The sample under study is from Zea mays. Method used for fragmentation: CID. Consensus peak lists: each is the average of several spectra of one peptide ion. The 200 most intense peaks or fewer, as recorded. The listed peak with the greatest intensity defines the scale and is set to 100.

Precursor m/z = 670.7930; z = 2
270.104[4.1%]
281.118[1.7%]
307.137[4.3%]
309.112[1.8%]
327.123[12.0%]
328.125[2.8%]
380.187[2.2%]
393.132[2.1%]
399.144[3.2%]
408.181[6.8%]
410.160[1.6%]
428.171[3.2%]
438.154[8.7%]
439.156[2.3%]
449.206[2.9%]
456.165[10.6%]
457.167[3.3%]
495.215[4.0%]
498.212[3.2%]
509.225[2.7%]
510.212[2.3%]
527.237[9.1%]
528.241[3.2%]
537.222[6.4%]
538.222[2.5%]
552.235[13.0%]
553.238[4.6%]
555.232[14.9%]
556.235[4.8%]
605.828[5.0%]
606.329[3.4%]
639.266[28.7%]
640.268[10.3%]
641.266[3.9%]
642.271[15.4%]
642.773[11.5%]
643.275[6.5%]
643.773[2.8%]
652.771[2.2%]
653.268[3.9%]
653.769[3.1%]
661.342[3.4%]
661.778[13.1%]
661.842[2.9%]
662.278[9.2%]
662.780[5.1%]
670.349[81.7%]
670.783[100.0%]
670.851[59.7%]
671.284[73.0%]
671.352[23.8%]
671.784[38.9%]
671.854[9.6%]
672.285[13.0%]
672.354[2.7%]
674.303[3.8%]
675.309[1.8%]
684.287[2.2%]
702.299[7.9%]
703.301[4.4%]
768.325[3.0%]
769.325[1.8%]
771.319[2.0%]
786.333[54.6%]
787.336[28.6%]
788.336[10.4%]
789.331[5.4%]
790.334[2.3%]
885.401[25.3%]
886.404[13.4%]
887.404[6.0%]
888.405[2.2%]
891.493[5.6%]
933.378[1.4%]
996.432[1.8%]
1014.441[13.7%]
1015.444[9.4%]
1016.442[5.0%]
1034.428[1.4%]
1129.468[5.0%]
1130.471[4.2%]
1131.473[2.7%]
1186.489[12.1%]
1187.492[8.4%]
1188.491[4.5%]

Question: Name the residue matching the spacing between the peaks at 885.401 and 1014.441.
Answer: The gap equals 129.040 and corresponds to glutamate (E), which has a residue mass of 129.043.

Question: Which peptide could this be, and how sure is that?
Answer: GPGDEVFSGSTC[+57.0215]K
Certainty: 99%

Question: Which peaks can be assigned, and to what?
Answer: int. PGD (270.10), y2 (307.14), b4-H2O (309.11), b4 (327.12), b4 13C (328.13), int. PGDE (399.14), y3 (408.18), a5 (428.17), b5-H2O (438.15), b5-H2O 13C (439.16), b5 (456.17), b5 13C (457.17), y4 (495.22), int. PGDEV (498.21), a6 (527.24), a6 13C (528.24), b6-H2O (537.22), b6-H2O 13C (538.22), y5 (552.24), y5 13C (553.24), b6 (555.23), b6 13C (556.24), y6 (639.27), y6 13C (640.27), y6 13C2 (641.27), y12++ (642.27), y12++ 13C (642.77), y12++ 13C2 (643.28), y12++ 13C3 (643.77), precursor-H2O++ (661.78), precursor-H2O++ 13C (662.28), precursor-H2O++ 13C2 (662.78), precursor++ (670.78), precursor++ 13C (671.28), precursor++ 13C2 (671.78), precursor++ 13C3 (672.29), a7 (674.30), a7 13C (675.31), b7-H2O (684.29), b7 (702.30), b7 13C (703.30), y7-H2O (768.33), y7-H2O 13C (769.33), b8-H2O (771.32), y7 (786.33), y7 13C (787.34), y7 13C2 (788.34), y7 13C3 (789.33), y8 (885.40), y8 13C (886.40), y8 13C2 (887.40), y8 13C3 (888.41), b10 (933.38), y9-H2O (996.43), y9 (1014.44), y9 13C (1015.44), y9 13C2 (1016.44), b11 (1034.43), y10 (1129.47), y10 13C (1130.47), y10 13C2 (1131.47), y11 (1186.49), y11 13C (1187.49), y11 13C2 (1188.49)

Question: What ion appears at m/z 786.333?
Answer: mz=786.333; ion=y7; description=the last 7 residues (FSGSTCK), charge 1+

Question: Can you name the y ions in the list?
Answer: y2, y3, y4, y5, y6, y7, y8, y9, y10, y11 and y12.

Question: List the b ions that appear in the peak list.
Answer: b4, b5, b6, b7, b10 and b11.